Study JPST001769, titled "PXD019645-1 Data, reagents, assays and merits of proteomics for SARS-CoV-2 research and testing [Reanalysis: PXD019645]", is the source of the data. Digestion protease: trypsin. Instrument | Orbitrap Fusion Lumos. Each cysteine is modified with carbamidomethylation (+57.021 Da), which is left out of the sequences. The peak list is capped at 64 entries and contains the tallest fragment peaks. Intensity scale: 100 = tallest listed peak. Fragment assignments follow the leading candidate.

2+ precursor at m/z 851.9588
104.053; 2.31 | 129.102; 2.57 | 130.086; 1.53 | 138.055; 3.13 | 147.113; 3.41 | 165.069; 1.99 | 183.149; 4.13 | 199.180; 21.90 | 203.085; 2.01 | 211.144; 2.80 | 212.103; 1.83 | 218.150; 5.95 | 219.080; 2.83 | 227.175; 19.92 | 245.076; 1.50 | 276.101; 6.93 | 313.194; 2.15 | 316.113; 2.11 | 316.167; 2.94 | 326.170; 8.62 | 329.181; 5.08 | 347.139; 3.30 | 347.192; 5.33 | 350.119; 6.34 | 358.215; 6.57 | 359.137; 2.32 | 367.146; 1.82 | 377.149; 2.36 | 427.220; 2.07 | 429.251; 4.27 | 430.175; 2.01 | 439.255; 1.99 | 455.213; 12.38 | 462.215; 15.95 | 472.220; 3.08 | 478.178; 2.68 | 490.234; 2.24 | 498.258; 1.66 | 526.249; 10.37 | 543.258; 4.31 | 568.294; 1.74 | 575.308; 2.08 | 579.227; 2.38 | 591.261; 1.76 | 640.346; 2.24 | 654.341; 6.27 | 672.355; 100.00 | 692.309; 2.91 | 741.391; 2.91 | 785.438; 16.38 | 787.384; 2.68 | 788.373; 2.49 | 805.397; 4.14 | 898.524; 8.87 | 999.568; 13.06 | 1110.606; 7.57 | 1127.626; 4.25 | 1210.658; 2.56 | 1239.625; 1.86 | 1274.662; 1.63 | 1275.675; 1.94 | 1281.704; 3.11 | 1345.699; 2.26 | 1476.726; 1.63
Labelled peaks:
mz,ion
147.113,y1
218.150,y2
347.192,y3
462.215,y4
575.308,y5
672.355,y6
785.438,y7
898.524,y8
999.568,y9
1127.626,y10
1274.662,y11
1345.699,y12
1476.726,y13
227.175,b2
358.215,b3
429.251,b4
805.397,b7
129.102,y1-H2O
130.086,y1-NH3
329.181,y3-H2O
654.341,y6-H2O
1210.658,y11-CH4SO
1281.704,y12-CH4SO
640.346,b6-CH4SO
741.391,b7-CH4SO
787.384,b7-H2O
788.373,b7-NH3
1110.606,b10-H2O
199.180,a2
183.149,int. IP-CO
203.085,int. MA
211.144,int. IP
219.080,int. AM[Oxidation]
245.076,int. DE
276.101,int. M[Oxidation]Q
316.113,int. DEA
316.167,int. IMA
326.170,int. PID
347.139,int. AM[Oxidation]Q
350.119,int. MAM[Oxidation]
359.137,int. M[Oxidation]QT-H2O
377.149,int. M[Oxidation]QT
439.255,int. IPID
455.213,int. PIDE
478.178,int. MAM[Oxidation]Q
490.234,int. M[Oxidation]QTL
526.249,int. PIDEA
104.053,imm M
1275.675,y11 13C
Possible identities:
1. LIMAM[Oxidation]QTLIPIDEAK - confident, 99%
PTMs: oxidation on M5
Molecular formula: C75H131N17O23S2
Precursor error: -0.9 ppm
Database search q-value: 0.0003
Precursor neutral mass: 1701.903 Da